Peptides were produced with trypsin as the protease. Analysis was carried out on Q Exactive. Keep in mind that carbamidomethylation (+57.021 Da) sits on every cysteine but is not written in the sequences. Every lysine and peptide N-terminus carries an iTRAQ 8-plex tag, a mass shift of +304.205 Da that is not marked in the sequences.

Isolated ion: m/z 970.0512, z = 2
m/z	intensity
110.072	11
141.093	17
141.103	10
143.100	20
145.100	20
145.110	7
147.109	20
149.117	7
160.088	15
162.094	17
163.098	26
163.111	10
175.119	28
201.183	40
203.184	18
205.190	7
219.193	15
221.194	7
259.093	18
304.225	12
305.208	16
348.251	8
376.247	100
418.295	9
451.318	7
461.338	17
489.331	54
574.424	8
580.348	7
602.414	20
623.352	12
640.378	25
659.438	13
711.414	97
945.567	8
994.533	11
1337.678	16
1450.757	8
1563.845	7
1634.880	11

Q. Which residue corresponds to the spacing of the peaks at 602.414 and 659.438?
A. The gap comes to 57.024. The residue that fits is glycine (G), residue mass 57.021.

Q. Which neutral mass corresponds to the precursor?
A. In daltons, 1938.088, from (m/z − 1.00728) × 2.

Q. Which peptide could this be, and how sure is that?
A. ALIGATNPADAPPGTIR
Estimated probability: 99%

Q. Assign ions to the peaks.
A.
376.25	b1
711.41	y7
489.33	b2
175.12	y1
640.38	y6
602.41	b3
461.34	a2
1337.68	y14
659.44	b4
623.35	y6-NH3
1634.88	b15-NH3
994.53	y10
348.25	a1
574.42	a3
945.57	b7
1450.76	y15
1563.85	y16